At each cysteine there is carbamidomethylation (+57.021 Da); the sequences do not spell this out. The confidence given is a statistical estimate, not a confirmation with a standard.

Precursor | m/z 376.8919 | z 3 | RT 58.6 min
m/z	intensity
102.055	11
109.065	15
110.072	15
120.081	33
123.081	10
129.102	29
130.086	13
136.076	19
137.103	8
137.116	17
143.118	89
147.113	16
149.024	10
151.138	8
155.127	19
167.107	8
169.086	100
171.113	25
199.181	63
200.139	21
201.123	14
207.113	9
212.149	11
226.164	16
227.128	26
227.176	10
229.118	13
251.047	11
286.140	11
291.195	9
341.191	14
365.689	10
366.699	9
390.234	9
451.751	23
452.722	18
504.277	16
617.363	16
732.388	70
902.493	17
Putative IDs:
* IIAVDINKDK (prob. 85%)
* IIGIDLNKDK (prob. 5%)
The evidence is split between these peptides.
Mods: none
Molecular formula: C50H89N13O16
Matched intensity: 35%
Measured neutral mass: 1127.654 Da
Residues whose order the peaks leave open: A3-V4, K8-D9
Fragment ions, assuming the first: y1-H2O at 129.102, y1-NH3 at 130.086, y1 at 147.113, a2 at 199.181, b2 at 227.176, internal AVD at 286.140, y6^2+ at 366.699, y3 at 390.234, y8^2+ at 451.751, y4 at 504.277, y5 at 617.363, y6 at 732.388, y8 at 902.493

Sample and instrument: The sample material stems from Homo sapiens. Experimental condition: strain: Kit225; material: T-cells; silac mix: unstimulated (light), IL-2 5 min (medium), IL-15 5 min (heavy); method: triple SILAC, Q Exactive; extract: phosphotyrosine immunoprecipitation. The peptides result from digestion with trypsin. Which fragmentation method? HCD.